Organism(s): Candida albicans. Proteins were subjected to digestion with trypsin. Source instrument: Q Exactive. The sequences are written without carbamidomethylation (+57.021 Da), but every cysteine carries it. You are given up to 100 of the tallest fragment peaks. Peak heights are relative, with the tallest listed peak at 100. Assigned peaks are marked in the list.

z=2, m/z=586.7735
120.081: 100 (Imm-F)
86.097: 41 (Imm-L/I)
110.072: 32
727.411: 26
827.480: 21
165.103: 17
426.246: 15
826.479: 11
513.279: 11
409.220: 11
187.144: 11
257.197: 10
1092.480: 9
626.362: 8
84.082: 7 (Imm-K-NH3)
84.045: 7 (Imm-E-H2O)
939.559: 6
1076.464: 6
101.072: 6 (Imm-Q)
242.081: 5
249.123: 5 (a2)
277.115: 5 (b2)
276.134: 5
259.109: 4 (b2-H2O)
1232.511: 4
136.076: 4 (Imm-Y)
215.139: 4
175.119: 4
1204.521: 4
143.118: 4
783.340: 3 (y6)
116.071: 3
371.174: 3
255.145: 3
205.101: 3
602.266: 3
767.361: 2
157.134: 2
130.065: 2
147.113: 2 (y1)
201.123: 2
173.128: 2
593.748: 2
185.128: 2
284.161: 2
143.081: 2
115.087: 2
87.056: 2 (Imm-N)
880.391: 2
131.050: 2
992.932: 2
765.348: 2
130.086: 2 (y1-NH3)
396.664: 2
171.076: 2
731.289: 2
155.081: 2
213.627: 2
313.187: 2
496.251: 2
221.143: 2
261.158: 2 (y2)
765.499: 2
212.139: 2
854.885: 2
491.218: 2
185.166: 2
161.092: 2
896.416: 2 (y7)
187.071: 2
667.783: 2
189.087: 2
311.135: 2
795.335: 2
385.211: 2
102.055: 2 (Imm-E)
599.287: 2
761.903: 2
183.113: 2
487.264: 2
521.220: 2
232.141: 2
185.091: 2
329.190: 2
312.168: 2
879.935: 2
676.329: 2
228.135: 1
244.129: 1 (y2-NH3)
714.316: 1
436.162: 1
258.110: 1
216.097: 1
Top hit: FEIACYQNK
Assignment confidence: 90%
Formula: C52H77N13O16S
Calculated monoisotopic mass: 1171.5332 Da
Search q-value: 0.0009
Residues whose order the peaks leave open: F1-E2, A4-Q7